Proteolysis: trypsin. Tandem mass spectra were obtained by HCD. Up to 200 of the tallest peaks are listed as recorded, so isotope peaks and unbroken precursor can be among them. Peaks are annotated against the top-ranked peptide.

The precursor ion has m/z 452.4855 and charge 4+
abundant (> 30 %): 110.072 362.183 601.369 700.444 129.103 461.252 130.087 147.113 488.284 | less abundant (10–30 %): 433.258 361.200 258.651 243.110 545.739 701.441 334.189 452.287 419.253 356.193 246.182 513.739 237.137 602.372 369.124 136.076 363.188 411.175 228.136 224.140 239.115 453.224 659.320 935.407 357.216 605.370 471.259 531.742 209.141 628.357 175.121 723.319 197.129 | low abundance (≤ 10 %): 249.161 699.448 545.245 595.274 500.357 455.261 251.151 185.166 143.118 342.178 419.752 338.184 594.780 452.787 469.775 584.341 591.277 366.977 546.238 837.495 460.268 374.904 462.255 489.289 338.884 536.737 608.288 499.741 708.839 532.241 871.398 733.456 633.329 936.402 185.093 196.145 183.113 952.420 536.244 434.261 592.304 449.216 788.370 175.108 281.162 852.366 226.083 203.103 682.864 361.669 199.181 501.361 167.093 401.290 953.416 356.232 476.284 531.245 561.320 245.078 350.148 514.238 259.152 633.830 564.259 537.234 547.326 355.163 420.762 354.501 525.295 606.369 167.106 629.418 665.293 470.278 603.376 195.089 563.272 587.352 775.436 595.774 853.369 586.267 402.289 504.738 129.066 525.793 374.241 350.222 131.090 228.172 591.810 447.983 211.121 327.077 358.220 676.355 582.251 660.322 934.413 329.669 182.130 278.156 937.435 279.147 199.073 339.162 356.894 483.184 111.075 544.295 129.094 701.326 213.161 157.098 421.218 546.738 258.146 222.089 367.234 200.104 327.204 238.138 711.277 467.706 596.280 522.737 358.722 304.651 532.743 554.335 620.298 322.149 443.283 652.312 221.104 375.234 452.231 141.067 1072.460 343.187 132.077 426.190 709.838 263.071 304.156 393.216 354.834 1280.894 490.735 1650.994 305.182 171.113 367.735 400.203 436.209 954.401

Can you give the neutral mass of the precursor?
1805.913 Da, which is the difference m/z − 1.00728 multiplied by 4.

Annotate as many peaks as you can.
110.072 = imm(H), 111.075 = imm(H) iso1, 129.103 = y1-H2O, 130.087 = y1-NH3, 131.090 = y1-NH3 iso1, 147.113 = y1, 185.166 = int. VI-CO, 209.141 = int. HV-CO, 211.121 = int. TH-CO, 213.161 = int. VI, 221.104 = int. TH-H2O, 224.140 = b2-H2O, 228.136 = int. IN, 228.172 = y2-H2O, 237.137 = int. HV, 238.138 = int. HV iso1, 239.115 = int. TH, 243.110 = int. NQ, 245.078 = int. DE, 246.182 = y2, 251.151 = int. LH, 263.071 = int. M[Oxidation]D, 304.156 = b5-H2O 2+, 304.651 = b5-NH3 2+, 327.204 = int. VIN, 338.184 = int. THV, 342.178 = int. NQV, 350.222 = int. LHV, 356.193 = int. INQ, 356.232 = y3-H2O, 357.216 = y3-NH3, 358.220 = y3-NH3 iso1, 361.200 = b3-H2O, 361.669 = b6-H2O 2+, 362.183 = b3-NH3, 363.188 = b3-NH3 iso1, 374.241 = y3, 419.253 = y7 2+, 419.752 = y7 2+ iso1, 426.190 = b7-H2O 2+, 447.983 = prec-H2O 4+, 455.261 = int. VINQ, 460.268 = b4-H2O, 461.252 = b4-NH3, 462.255 = b4-NH3 iso1, 469.775 = y8 2+, 470.278 = y8 2+ iso1, 471.259 = y4-NH3, 483.184 = int. DETH, 488.284 = y4, 489.289 = y4 iso1, 525.295 = y9-H2O 2+, 525.793 = y9-H2O 2+ iso1, 545.245 = b9-H2O 2+, 545.739 = b9-NH3 2+, 546.238 = b9-NH3 2+ iso1, 546.738 = b9-NH3 2+ iso2, 561.320 = b5-CH4SO, 584.341 = y5-NH3, 591.810 = y10 2+, 594.780 = b10-H2O 2+, 595.274 = b10-NH3 2+, 595.774 = b10-NH3 2+ iso1, 596.280 = b10-NH3 2+ iso2, 601.369 = y5, 602.372 = y5 iso1, 603.376 = y5 iso2, 608.288 = b5-NH3, 700.444 = y6, 701.441 = y6 iso1, 708.839 = b12-NH3 2+, 723.319 = b6-NH3, 837.495 = y7, 852.366 = b7-NH3, 853.369 = b7-NH3 iso1, 952.420 = b8-H2O, 953.416 = b8-H2O iso1

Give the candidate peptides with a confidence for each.
QLHVM[Oxidation]DETHVINQVK
Confidence in the match: 0.99

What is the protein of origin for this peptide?
Actin-related protein 6 (ACTR6, Q9GZN1), residues 192 to 206.